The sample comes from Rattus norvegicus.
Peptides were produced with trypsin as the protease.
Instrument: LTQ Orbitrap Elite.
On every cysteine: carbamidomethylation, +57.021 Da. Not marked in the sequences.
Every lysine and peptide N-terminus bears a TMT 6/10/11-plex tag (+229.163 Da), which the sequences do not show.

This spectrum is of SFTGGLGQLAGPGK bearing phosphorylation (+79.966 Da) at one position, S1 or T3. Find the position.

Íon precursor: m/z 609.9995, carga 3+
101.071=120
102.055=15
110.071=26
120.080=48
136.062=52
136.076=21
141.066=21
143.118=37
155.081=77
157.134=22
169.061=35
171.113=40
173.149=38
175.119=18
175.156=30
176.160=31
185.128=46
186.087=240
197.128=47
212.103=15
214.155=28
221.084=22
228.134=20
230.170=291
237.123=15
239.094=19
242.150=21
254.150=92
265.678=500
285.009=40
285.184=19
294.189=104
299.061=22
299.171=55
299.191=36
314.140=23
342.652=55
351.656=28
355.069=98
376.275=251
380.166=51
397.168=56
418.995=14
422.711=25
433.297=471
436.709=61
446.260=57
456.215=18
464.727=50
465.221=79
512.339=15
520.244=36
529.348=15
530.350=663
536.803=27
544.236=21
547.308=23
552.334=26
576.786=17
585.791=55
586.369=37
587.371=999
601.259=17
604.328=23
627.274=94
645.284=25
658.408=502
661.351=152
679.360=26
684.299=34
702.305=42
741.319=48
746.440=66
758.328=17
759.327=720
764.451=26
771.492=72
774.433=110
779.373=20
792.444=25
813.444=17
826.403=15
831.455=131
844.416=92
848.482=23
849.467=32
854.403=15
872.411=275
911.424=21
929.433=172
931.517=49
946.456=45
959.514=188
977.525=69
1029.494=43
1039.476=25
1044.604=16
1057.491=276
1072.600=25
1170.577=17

The fragment evidence, b1 at 397.168 and b2 at 544.236, agrees with S1 but not with T3. The modification is assigned to S1: S(+79.97)FTGGLGQLAGPGK.

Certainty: very strong
Assignments: y1 at 376.28; y2 at 433.30; y3 at 530.35; y3 2+ at 265.68; y4 at 587.37; y4 2+ at 294.19; y5 at 658.41; y6 at 771.49; b1 at 397.17; b2 at 544.24; b3 at 645.28; b4 at 702.31; b5 at 759.33; b6 at 872.41; b7 at 929.43; b8 at 1057.49; b9 at 1170.58; y3-H2O at 512.34; b2-H3PO4 at 446.26; b3-H3PO4 at 547.31; b3-H2O at 627.27; b4-H2O at 684.30; b5-H3PO4 at 661.35; b5-H2O at 741.32; b6-H3PO4 at 774.43; b6-H2O at 854.40; b7-H3PO4 at 831.46; b7-H2O at 911.42; b8-H3PO4 at 959.51; b8-H2O at 1039.48; b9-H3PO4 at 1072.60; a6 at 844.42; a8 at 1029.49; int(GL-CO) at 143.12; int(GP) at 155.08; int(LA-CO) at 157.13; int(GL) at 171.11; int(LA) at 185.13; int(GQ) at 186.09; int(GPG) at 212.10; int(QL-CO) at 214.16; int(GGL) at 228.13; int(QL) at 242.15; int(LGQ) at 299.17; imm Q at 101.07; imm F at 120.08; cleaved tag at 230.17